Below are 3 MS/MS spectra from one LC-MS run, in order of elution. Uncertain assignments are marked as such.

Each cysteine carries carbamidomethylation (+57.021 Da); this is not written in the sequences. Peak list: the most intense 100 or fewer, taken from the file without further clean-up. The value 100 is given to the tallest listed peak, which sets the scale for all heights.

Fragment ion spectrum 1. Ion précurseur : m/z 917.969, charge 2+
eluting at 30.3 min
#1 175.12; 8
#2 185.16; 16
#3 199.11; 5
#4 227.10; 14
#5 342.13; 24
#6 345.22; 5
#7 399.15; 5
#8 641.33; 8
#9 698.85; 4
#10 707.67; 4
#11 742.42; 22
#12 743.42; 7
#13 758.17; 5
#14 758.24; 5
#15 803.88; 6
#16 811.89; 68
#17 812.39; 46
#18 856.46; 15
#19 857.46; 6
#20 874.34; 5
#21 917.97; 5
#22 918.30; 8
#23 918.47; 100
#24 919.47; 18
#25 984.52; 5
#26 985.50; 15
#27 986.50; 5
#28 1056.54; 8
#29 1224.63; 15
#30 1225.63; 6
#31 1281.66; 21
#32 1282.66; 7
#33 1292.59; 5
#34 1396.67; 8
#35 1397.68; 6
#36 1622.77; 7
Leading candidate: VIPEDGPAAQ(+0.98)NPENVKR
Assignment confidence: highly likely
PTMs: deamidation on Q10
Matched intensity: 67%
Peak annotations: 175.12 y1, 742.42 y6, 856.46 y7, 985.50 y8, 1056.54 y9, 1224.63 y11, 1281.66 y12, 641.33 y12²⁺, 1396.67 y13, 698.85 y13²⁺, 1622.77 y15, 811.89 y15²⁺, 185.16 a2, 199.11 int(PE-CO), 227.10 int(PE), 342.13 int(PED), 399.15 int(PEDG), 743.42 y6 13C, 812.39 y15²⁺ 13C, 857.46 y7 13C, 986.50 y8 13C, 1225.63 y11 13C, 1282.66 y12 13C, 1397.68 y13 13C

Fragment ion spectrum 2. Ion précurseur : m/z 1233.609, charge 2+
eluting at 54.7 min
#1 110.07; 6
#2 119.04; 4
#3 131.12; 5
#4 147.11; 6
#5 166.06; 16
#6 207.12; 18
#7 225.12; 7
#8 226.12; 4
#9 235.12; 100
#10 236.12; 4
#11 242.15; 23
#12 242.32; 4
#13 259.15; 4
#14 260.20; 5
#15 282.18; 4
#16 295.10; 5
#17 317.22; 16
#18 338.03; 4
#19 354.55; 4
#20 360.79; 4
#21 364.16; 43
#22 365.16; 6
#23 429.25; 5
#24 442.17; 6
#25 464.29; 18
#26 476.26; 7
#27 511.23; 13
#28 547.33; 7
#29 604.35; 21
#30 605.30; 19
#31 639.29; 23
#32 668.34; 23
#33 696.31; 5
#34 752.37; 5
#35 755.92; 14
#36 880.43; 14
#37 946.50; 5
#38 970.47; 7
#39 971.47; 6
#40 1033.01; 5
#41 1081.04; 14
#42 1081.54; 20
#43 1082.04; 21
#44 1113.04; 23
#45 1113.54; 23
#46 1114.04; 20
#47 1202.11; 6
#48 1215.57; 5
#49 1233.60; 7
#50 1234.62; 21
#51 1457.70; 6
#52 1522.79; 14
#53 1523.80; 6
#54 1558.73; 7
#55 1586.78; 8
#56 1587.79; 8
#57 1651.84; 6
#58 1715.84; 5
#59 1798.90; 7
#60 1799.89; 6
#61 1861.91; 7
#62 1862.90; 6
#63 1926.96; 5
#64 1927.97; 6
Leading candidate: LQPHEFQGGTFTIS(+27.99)NLGM(+15.99)FGIK
Assignment confidence: less likely
Could also be: LQPHEFQGGTFT(+27.99)ISNLGM(+15.99)FGIK, less likely; LQPHEFQGGT(+27.99)FTISNLGM(+15.99)FGIK, less likely
These differ only in where the modification sits.
Peak annotations (best match): 147.11 y1, 260.20 y2, 317.22 y3, 464.29 y4, 668.34 y6, 1586.78 y15, 1861.91 y17, 1113.04 y20²⁺, 242.15 b2, 476.26 b4, 605.30 b5, 752.37 b6, 880.43 b7, 547.33 y5-CH4SO, 604.35 y6-CH4SO, 946.50 y9-CH4SO, 1522.79 y15-CH4SO, 1926.96 y18-CH4SO, 1081.04 y20-CH4SO²⁺, 225.12 b2-NH3, 364.16 int(PHE), 511.23 int(PHEF), 639.29 int(PHEFQ), 696.31 int(PHEFQG), 110.07 immonium H, 365.16 int(PHE) 13C, 1081.54 y20-CH4SO²⁺ 13C, 1082.04 y20-CH4SO²⁺ 13C2, 1113.54 y20²⁺ 13C, 1114.04 y20²⁺ 13C2, 1523.80 y15-CH4SO 13C, 1587.79 y15 13C, 1862.90 y17 13C, 1927.97 y18-CH4SO 13C

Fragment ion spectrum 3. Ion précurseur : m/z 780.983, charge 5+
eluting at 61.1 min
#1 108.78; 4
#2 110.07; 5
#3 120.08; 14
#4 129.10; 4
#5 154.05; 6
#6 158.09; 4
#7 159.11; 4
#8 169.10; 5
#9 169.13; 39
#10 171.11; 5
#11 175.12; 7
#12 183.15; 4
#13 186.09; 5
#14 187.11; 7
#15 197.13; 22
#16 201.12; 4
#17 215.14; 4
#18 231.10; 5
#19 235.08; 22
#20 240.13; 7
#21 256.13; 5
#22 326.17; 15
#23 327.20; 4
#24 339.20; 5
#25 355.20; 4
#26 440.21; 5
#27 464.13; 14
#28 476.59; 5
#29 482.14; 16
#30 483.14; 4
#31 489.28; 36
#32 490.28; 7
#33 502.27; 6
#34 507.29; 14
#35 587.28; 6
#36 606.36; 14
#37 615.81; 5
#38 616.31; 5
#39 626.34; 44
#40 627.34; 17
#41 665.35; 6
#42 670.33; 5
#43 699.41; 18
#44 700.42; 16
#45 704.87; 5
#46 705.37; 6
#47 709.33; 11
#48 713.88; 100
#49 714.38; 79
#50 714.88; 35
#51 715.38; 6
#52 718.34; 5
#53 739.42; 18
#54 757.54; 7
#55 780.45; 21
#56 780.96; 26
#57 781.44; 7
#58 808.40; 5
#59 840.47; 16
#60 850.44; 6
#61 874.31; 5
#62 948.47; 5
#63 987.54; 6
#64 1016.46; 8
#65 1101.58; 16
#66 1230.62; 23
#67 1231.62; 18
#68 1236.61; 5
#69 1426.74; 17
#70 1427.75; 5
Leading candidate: SM(+15.99)SCPSTGLTEDILTHIGNVASSVPVENFTIHGGLSR selected as M+1
Assignment confidence: more likely than not
Could also be: SM(+15.99)SCPSTGLTEDILTHIGN(+0.98)VASSVPVENFTIHGGLSR, less likely
The 1 Da shift has two readings: isotope or deamidation.
Peak annotations (best match): 175.12 y1, 489.28 y5, 626.34 y6, 739.42 y7, 840.47 y8, 987.54 y9, 1101.58 y10, 1230.62 y11, 615.81 y11²⁺, 665.35 y12²⁺, 1426.74 y13, 713.88 y13²⁺, 850.44 y16²⁺, 235.08 b2, 482.14 b4, 158.09 y1-NH3, 704.87 y13-H2O²⁺, 705.37 y13-NH3²⁺, 464.13 b4-H2O, 159.11 int(SV-CO), 169.10 int(SV-H2O), 169.13 int(VP-CO), 171.11 int(GL), 187.11 int(SV), 197.13 int(VP), 201.12 int(LS), 215.14 int(LT), 231.10 int(TE), 326.17 int(PVE), 440.21 int(PVEN), 587.28 int(PVENF), 110.07 immonium H, 120.08 immonium F, 483.14 b4 13C, 490.28 y5 13C, 616.31 y11²⁺ 13C, 627.34 y6 13C, 714.38 y13²⁺ 13C, 714.88 y13²⁺ 13C2, 715.38 y13²⁺ 13C3, 1231.62 y11 13C

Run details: Recorded for this sample: material: SDS-PAGE gel band of immunoprecipitate; treatment: immunoprecipitation with monoclonal antibody; extract: antibody pull-down, in-gel digest. The proteins had been digested by trypsin. Fragmentation type: HCD.